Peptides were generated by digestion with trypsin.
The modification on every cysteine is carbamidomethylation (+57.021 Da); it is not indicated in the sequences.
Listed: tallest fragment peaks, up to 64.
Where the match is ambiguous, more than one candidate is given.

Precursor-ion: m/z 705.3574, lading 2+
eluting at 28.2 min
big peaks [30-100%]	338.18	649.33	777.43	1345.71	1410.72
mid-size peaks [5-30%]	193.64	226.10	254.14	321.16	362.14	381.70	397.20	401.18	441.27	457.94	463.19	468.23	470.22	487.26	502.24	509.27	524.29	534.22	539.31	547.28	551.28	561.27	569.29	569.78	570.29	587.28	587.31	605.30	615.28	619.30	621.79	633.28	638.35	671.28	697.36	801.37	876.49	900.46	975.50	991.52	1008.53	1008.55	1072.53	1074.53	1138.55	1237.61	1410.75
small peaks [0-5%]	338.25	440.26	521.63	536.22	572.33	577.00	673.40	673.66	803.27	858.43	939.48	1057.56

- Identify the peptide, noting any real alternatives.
  ATVM(ox)DVKPVDYR
Reliability: 99%

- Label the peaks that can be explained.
  321.16 (y2-NH3), 338.18 (y2), 401.18 (b4-H2O), 470.22 (b5-CH4SO), 487.26 (y8-H2O++), 534.22 (b5), 561.27 (y9-NH3++), 569.29 (b6-CH4SO), 569.78 (y9++), 605.30 (a6), 615.28 (b6-H2O), 633.28 (b6), 649.33 (y5), 777.43 (y6), 858.43 (b8), 876.49 (y7), 939.48 (b9-H2O), 991.52 (y8), 1008.53 (b10-CH4SO), 1072.53 (b10), 1138.55 (y9), 1237.61 (y10)

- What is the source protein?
  Replication protein A 70 kDa DNA-binding subunit (RPA1, P27694), residues 589 to 600.

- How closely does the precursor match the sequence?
  -1.3 ppm, based on a calculated m/z of 705.3583.